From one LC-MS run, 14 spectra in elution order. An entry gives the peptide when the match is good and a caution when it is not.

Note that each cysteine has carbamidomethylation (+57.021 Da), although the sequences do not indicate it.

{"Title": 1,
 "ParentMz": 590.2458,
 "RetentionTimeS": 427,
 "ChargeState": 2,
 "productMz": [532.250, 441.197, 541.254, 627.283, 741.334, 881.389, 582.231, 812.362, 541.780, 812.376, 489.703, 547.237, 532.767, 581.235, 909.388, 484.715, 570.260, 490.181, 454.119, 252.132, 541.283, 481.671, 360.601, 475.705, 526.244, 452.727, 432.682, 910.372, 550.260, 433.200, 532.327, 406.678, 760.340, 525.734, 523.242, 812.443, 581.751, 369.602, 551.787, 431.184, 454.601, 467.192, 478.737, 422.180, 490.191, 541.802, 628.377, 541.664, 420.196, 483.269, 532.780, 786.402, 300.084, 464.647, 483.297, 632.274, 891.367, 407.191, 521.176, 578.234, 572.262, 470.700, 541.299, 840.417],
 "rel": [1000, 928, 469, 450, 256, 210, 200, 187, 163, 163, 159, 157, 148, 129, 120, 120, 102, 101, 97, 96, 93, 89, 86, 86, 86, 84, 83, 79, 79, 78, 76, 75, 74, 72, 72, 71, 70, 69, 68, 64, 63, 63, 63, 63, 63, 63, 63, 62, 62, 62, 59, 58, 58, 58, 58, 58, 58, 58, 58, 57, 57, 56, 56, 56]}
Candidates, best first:
#1 LSS[Phospho]ANGHEER: confident, 98%
Modifications: phosphorylation on S3; Precursor error: +4.5 ppm; Species: Homo sapiens; Precursor neutral mass: 1178.477 Da; Order taken from the database: L1-S2, E8-R10
Marked peaks: {"y3": 433.200, "y8-H3PO4++": 441.197, "y8-NH3++": 481.671, "y9-H3PO4++": 484.715, "y8++": 490.181, "precursor-H3PO4++": 541.254, "y4": 570.260, "precursor-H2O++": 581.235, "y5": 627.283, "y6": 741.334, "y7": 812.362, "y8-H3PO4": 881.389}

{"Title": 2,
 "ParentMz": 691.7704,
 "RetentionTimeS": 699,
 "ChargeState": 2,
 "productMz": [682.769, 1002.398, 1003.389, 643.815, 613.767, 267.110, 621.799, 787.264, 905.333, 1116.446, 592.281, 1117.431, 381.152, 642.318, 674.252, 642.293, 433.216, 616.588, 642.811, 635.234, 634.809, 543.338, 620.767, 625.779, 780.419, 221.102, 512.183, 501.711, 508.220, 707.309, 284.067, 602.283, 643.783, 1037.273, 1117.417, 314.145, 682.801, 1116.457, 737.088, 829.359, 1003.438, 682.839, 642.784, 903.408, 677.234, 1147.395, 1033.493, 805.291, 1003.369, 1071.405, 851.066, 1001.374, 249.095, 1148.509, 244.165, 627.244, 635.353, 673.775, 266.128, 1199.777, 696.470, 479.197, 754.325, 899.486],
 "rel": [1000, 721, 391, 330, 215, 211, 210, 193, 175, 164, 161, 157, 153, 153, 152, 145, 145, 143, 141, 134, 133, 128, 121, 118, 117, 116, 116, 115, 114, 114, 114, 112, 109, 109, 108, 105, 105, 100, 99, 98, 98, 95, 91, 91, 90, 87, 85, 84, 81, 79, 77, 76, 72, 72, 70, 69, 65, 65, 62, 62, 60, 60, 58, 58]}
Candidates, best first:
#1 EHNPTQY[Phospho]EER: confident, 99%
Modifications: phosphorylation on Y7; Precursor error: -2.7 ppm; Species: Homo sapiens; Precursor neutral mass: 1381.526 Da; Order taken from the database: T5-Q6, Y7-R10
Marked peaks: {"b2-H2O": 249.095, "b2": 267.110, "b3": 381.152, "y9++": 627.244, "precursor-H3PO4++": 642.784, "precursor-H2O++": 682.769, "b6": 707.309, "y5-NH3": 787.264, "y6": 905.333, "y7": 1002.398, "y8": 1116.446}

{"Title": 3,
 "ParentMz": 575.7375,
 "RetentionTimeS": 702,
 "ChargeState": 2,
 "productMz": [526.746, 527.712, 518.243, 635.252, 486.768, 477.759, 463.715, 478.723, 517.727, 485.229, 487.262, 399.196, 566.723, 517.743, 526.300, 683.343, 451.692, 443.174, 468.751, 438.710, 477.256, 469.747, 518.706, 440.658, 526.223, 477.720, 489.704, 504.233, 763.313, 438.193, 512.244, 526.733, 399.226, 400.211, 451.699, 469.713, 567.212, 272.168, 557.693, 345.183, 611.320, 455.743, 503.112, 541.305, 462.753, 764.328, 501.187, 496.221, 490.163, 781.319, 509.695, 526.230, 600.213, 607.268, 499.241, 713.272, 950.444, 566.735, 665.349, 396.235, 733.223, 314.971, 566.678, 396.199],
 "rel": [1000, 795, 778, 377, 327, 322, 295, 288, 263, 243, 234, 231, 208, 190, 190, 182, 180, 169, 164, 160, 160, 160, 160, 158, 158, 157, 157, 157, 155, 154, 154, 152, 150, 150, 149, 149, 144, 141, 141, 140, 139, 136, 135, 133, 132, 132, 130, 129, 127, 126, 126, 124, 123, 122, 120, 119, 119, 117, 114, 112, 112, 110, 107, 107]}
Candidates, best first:
#1 RSTS[Phospho]LSS[Phospho]PR: doubtful, 30%
#2 RS[Phospho]TSLSS[Phospho]PR: doubtful, 25%
#3 RSTSLS[Phospho]S[Phospho]PR: doubtful, 15%
#4 RST[Phospho]SLSS[Phospho]PR: doubtful, 5%
The doubt is over which residue is modified.
Precursor neutral mass: 1149.460 Da
Marked peaks (first sequence): {"y2": 272.168, "b3": 345.183, "precursor-H3PO4++": 526.746, "y5-H3PO4": 541.305, "precursor-H2O++": 566.735, "precursor-NH3++": 567.212, "b5-H2O": 607.268, "b7-H3PO4": 781.319}

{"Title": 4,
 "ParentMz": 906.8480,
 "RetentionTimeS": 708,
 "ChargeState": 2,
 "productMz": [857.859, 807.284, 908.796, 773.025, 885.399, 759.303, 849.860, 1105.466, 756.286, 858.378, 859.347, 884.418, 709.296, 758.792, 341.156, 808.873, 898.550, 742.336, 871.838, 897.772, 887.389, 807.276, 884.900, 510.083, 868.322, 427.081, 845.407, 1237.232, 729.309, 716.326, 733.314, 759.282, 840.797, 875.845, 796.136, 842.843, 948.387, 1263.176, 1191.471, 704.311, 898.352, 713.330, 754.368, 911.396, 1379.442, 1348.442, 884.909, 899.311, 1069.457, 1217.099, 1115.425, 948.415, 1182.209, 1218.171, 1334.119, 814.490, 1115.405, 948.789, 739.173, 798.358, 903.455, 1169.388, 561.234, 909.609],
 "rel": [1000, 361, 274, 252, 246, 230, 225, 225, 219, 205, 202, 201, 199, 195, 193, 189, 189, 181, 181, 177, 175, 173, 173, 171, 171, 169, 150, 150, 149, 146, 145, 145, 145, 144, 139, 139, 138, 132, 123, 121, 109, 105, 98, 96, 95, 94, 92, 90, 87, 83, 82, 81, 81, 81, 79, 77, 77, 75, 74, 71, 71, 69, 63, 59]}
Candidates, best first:
#1 AKPPS[Phospho]SSS[Phospho]TCTDSATR: doubtful, 20%
#2 AKPPS[Phospho]S[Phospho]SSTCTDSATR: doubtful, 15%
#3 AKPPSSS[Phospho]S[Phospho]TCTDSATR: doubtful, 15%
#4 AKPPS[Phospho]SS[Phospho]STCTDSATR: doubtful, 10%
The doubt is over which residue is modified.
Precursor neutral mass: 1811.681 Da
Marked peaks (first sequence): {"b5": 561.234, "y14++": 807.284, "precursor-H3PO4++": 857.859, "y8": 911.396, "b12": 1379.442}

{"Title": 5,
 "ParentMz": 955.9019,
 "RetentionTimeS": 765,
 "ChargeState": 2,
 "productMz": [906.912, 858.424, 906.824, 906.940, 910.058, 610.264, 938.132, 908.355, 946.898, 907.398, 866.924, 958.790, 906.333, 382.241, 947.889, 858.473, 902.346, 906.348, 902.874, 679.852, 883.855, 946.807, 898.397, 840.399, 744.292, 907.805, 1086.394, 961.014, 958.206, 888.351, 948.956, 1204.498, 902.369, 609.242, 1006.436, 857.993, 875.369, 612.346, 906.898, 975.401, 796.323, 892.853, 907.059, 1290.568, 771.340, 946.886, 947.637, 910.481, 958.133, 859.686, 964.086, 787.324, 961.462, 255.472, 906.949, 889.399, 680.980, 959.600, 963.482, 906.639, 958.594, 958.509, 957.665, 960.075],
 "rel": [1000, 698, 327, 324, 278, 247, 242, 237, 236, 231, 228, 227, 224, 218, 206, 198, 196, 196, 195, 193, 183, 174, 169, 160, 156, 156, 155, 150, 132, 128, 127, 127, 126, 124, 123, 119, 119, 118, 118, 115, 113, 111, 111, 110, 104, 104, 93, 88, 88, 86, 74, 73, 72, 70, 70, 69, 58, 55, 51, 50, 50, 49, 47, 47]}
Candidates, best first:
#1 RRS[Phospho]EVVESTTES[Phospho]QDK: doubtful, 25%
#2 RRS[Phospho]EVVES[Phospho]TTESQDK: doubtful, 5%
#3 RRS[Phospho]EVVESTT[Phospho]ESQDK: doubtful, 5%
#4 RRS[Phospho]EVVEST[Phospho]TESQDK: doubtful, 5%
The doubt is over which residue is modified.
Precursor neutral mass: 1909.789 Da
Marked peaks (first sequence): {"b4": 609.242, "y7": 888.351, "precursor-H3PO4++": 906.912, "precursor-H2O++": 946.898, "b8-NH3": 1006.436, "y9-H2O": 1086.394}

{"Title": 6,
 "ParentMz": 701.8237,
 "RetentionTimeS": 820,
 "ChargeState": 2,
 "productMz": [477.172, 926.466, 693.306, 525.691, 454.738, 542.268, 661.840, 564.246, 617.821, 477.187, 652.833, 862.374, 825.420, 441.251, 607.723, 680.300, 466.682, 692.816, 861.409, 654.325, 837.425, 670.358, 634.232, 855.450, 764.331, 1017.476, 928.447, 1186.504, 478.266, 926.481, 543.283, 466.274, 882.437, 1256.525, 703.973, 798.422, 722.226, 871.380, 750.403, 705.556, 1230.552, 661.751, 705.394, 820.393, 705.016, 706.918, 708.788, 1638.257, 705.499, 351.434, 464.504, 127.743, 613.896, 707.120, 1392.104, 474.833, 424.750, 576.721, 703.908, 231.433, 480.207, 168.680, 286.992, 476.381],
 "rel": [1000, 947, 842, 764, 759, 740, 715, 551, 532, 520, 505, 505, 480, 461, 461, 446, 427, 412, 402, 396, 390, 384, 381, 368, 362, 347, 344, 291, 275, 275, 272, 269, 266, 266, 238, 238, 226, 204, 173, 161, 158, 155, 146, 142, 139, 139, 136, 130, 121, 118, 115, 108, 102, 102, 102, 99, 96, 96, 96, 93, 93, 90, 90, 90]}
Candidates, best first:
#1 AGQERPSVTSY[Phospho]K: confident, 98%
Modifications: phosphorylation on Y11; Precursor error: +2.8 ppm; Species: Homo sapiens; Precursor neutral mass: 1401.633 Da; Order taken from the database: A1-E4, S7-V8, S10-Y11
Marked peaks: {"b9-H2O++": 454.738, "y3": 477.172, "b5": 542.268, "precursor-H3PO4++": 652.833, "precursor-H2O++": 692.816, "precursor-NH3++": 693.306, "y6": 764.331, "b8": 825.420, "b9": 926.466, "y8": 1017.476, "b11": 1256.525}

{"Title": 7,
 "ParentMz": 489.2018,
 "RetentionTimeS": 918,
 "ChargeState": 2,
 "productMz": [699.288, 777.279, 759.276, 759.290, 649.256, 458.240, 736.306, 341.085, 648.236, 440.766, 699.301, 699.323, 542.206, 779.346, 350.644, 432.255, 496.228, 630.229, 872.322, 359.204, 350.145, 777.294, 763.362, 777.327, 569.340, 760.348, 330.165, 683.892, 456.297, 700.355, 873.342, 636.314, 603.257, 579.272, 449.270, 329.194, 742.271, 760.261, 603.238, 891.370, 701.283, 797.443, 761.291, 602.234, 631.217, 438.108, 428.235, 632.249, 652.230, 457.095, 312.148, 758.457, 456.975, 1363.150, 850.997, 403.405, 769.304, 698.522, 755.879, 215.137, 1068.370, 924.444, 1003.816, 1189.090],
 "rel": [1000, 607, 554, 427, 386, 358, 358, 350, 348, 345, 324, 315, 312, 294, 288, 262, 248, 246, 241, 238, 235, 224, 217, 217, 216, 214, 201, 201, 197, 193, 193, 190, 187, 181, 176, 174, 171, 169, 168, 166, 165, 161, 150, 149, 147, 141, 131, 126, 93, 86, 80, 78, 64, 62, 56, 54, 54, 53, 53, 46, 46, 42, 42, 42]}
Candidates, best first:
#1 SLETY[Phospho]ER: leaning, 80%
Precursor neutral mass: 976.389 Da
Marked peaks: {"b3": 330.165, "y4-H2O": 630.229, "y4-NH3": 631.217, "y4": 648.236, "y5-H2O": 759.276, "y5-NH3": 760.261, "y5": 777.279, "y6-NH3": 873.342}

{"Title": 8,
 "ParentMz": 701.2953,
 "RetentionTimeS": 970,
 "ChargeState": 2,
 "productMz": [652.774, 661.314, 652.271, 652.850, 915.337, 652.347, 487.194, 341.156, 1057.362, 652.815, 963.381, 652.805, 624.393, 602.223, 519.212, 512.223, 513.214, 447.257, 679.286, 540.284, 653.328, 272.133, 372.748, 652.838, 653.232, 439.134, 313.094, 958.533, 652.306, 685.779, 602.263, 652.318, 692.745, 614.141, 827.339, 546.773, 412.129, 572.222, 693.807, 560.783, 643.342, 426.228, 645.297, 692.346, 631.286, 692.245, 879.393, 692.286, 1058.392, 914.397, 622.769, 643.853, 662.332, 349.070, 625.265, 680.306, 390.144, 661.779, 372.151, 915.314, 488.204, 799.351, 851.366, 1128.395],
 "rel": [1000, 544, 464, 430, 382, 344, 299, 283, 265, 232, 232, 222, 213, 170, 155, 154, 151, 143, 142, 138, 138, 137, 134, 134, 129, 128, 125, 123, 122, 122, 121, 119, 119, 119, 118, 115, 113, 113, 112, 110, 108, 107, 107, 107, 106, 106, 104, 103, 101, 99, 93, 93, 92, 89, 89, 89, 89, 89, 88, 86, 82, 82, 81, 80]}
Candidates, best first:
#1 [Gln->pyro-Glu]-QSNETY[Phospho]RDAVR: fairly confident, 85%
Modifications: cyclisation to pyroglutamate on the N-terminus and phosphorylation on Y6; Precursor error: +2.8 ppm; Species: Homo sapiens; Precursor neutral mass: 1400.576 Da; Order taken from the database: Q1-S2, N3-D8, V10-R11
Marked peaks: {"y9++": 602.263, "precursor-H3PO4++": 652.306, "precursor-H2O++": 692.286, "b8": 1057.362, "b9": 1128.395}

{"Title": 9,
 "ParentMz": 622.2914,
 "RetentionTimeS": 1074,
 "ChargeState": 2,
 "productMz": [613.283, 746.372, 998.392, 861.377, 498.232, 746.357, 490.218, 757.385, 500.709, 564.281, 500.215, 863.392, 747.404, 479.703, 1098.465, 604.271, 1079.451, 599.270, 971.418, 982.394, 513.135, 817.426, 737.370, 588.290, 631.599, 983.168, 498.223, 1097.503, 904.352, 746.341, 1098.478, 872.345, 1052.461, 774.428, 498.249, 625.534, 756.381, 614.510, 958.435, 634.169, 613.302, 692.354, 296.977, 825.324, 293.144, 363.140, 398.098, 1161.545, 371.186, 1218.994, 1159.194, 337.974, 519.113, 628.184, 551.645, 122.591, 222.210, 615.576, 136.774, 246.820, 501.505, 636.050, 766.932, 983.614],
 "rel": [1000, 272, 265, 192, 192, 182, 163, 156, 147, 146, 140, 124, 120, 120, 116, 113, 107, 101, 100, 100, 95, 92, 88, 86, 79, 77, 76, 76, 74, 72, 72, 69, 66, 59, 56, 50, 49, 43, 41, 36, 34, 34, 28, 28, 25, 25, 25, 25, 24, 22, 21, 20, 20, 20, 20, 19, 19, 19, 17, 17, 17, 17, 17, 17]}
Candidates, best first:
#1 ERPDTGVY[Phospho]VK: confident, 99%
Modifications: phosphorylation on Y8; Precursor error: +3.0 ppm; Species: Homo sapiens; Precursor neutral mass: 1242.568 Da; Order taken from the database: E1-R2, V7-Y8, V9-K10
Marked peaks: {"b4": 498.232, "y4": 588.290, "b5": 599.270, "precursor-H2O++": 613.283, "b7-H2O": 737.370, "y6": 746.341, "y7": 861.377, "y8": 958.435, "b8": 998.392, "b9-H2O": 1079.451, "y9-NH3": 1097.503}

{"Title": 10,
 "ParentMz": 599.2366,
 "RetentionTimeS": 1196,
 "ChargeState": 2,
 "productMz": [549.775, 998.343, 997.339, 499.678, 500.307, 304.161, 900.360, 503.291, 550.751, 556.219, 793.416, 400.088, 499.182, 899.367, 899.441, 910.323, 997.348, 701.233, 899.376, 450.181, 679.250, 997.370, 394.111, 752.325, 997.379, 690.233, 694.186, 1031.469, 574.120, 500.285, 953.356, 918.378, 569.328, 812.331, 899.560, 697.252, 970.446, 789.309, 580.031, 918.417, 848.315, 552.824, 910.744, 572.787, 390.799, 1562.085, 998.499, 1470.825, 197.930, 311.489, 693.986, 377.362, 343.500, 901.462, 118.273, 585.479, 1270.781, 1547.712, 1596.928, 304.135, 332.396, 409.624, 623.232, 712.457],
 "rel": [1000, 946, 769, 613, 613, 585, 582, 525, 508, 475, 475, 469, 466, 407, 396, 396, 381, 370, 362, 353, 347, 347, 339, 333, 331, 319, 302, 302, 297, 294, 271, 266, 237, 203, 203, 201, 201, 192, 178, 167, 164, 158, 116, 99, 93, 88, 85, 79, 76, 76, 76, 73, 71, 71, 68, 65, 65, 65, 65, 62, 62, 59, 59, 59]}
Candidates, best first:
#1 SLSY[Phospho]S[Phospho]PVER: confident, 98%
Modifications: phosphorylation on Y4 and phosphorylation on S5; Precursor error: +5.9 ppm; Species: Homo sapiens; Precursor neutral mass: 1196.459 Da; Order taken from the database: S1-L2, Y4-S5, P6-V7, E8-R9
Marked peaks: {"y2": 304.161, "y7-H3PO4++": 450.181, "y7++": 499.182, "y4": 500.285, "b6-H3PO4": 697.252, "y6-H3PO4": 812.331, "y7-H3PO4": 899.367, "y6": 910.323, "y7": 997.339}

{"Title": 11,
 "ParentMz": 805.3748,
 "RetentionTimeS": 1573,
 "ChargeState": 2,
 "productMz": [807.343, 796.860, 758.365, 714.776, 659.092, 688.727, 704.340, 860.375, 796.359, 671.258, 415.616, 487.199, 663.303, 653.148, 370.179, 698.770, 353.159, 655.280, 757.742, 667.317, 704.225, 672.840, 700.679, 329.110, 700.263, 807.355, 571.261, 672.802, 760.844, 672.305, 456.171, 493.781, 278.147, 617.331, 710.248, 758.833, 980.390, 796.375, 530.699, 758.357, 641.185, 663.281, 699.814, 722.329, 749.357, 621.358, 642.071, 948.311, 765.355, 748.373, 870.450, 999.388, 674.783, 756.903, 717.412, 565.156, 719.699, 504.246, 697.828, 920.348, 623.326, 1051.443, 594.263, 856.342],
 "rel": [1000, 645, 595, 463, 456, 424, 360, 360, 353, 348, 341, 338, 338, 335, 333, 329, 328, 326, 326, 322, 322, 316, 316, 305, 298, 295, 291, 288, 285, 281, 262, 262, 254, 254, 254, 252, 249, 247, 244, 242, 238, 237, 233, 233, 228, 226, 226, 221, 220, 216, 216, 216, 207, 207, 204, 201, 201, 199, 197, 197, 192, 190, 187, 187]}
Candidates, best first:
#1 TNHQGIY[Phospho]VLQDNK: leaning, 70%
#2 T[Phospho]NHQGIYVLQDNK: doubtful, 15%
The doubt is over which residue is modified.
Species: Homo sapiens; Precursor neutral mass: 1608.735 Da
Marked peaks (first sequence): {"b3": 353.159, "y4": 504.246, "y5": 617.331, "y11++": 697.828, "precursor-H2O++": 796.359, "precursor-NH3++": 796.860}

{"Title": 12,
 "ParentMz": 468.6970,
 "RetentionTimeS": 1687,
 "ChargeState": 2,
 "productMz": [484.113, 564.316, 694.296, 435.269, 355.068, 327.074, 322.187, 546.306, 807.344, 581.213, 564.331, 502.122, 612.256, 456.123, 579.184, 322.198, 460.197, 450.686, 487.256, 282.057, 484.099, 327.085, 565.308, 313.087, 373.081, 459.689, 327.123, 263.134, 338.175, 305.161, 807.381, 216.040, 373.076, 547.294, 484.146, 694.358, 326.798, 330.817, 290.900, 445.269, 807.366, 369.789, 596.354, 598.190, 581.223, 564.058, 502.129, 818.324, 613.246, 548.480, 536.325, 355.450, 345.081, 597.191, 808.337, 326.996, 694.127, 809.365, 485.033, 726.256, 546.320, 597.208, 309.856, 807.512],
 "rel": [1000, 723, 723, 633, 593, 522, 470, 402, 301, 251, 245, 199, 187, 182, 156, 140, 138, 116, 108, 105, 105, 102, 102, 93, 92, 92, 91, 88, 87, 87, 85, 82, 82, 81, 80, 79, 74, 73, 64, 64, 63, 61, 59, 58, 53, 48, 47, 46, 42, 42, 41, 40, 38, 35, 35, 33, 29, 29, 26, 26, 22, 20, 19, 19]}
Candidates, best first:
#1 EY[Phospho]SSSKR: leaning, 70%
Precursor neutral mass: 935.379 Da
Marked peaks: {"a2": 345.081, "b2-H2O": 355.068, "b2": 373.081, "precursor-H2O++": 459.689, "y5-H2O": 546.306, "y5-NH3": 547.294, "y5": 564.316, "y6": 807.344}

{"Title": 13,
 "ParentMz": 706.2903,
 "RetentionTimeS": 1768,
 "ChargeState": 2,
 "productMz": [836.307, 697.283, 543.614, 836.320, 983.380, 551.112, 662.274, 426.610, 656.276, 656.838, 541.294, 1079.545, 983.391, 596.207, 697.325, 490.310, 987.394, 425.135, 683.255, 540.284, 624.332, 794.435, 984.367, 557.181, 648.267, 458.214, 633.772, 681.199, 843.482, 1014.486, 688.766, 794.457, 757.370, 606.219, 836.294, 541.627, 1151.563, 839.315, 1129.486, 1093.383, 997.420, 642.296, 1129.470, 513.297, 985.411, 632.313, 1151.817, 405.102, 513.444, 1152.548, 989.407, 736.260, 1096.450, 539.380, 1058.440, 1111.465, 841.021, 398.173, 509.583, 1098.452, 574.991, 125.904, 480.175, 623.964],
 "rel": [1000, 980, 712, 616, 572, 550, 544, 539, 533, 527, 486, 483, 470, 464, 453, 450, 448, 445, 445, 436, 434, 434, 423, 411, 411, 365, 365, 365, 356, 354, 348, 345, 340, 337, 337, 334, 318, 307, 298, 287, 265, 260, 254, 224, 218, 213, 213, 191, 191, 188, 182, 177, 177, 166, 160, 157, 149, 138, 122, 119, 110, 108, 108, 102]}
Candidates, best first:
#1 ADELFTEY[Phospho]ESK: fairly confident, 90%
Modifications: phosphorylation on Y8; Precursor error: +4.8 ppm; Species: Homo sapiens; Precursor neutral mass: 1410.566 Da; Order taken from the database: A1-E3, T6-E7, Y8-K11
Marked peaks: {"y4": 606.219, "precursor-H2O++": 697.283, "y6": 836.307, "y7": 983.380, "y8": 1096.450}

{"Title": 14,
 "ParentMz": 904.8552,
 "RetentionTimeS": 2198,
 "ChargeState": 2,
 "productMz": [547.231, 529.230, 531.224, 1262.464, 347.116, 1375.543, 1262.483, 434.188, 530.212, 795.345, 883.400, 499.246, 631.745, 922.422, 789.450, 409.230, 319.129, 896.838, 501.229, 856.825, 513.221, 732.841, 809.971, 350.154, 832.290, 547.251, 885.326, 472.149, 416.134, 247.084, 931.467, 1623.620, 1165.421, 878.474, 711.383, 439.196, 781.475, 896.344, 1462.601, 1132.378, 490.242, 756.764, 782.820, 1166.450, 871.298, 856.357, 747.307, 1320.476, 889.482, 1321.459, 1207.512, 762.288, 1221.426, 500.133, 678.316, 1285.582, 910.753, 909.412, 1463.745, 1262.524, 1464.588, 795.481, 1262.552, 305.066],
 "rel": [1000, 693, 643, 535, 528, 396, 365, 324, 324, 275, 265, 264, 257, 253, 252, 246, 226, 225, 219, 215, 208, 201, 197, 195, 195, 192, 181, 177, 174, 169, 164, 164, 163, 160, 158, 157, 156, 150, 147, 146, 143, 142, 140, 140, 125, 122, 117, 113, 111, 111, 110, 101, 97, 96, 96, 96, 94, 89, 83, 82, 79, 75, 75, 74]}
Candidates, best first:
#1 WCSLPY[Phospho]EDSTWER: confident, 99%
Modifications: phosphorylation on Y6; Precursor error: +2.5 ppm; Species: Homo sapiens; Precursor neutral mass: 1807.696 Da; Order taken from the database: W1-C2, Y6-D8, S9-T10, W11-R13
Marked peaks: {"b2": 347.116, "b3-H2O": 416.134, "y3": 490.242, "b4-H2O": 529.230, "b4": 547.231, "y9++": 631.745, "y5": 678.316, "precursor-NH3++": 896.344, "precursor-NH3++ iso1": 896.838, "y8": 1165.421, "y9": 1262.464, "y10": 1375.543, "y11": 1462.601}

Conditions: Sample source (organism): Homo sapiens. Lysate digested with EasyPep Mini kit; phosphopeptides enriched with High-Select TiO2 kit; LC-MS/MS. Conditions of this sample: strain: HEK293T; material: cell lysate; extract: TiO2 phosphopeptide enrichment. Enzyme: trypsin.